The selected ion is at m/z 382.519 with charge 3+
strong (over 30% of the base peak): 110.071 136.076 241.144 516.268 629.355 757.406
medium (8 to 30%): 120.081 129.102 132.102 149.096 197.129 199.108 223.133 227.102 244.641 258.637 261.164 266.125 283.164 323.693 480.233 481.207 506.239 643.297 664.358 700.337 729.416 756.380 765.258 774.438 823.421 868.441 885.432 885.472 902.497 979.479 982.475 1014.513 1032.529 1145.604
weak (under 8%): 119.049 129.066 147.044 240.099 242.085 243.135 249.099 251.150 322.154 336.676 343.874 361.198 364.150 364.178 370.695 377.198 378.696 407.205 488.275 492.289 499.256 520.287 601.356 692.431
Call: YPELHERAM
Estimated probability: 0.99
Next best: n/a
Mods: none
Formula: C50H76N14O15S
Calculated monoisotopic mass: 1144.5335 Da
Bonds covered: 6 of 8
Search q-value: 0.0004
Protein: Zinc finger MYM-type protein 6 (ZMYM6, O95789)
Location: 1264-1272
Organism: Homo sapiens
Neutral mass: 1144.535 Da
Stretches of unproven order: R7-M9
Assigned peaks: 377.198 y3 | 506.239 y4 | 643.297 y5 | 322.154 y5^2+ | 756.380 y6 | 378.696 y6^2+ | 885.432 y7 | 982.475 y8 | 979.479 b8-17 | 110.071 imm H | 136.076 imm Y

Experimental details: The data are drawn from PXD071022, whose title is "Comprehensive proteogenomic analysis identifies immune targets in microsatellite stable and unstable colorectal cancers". This sample is of Homo sapiens origin. No protease was added before measurement. Data were collected on Orbitrap Ascend.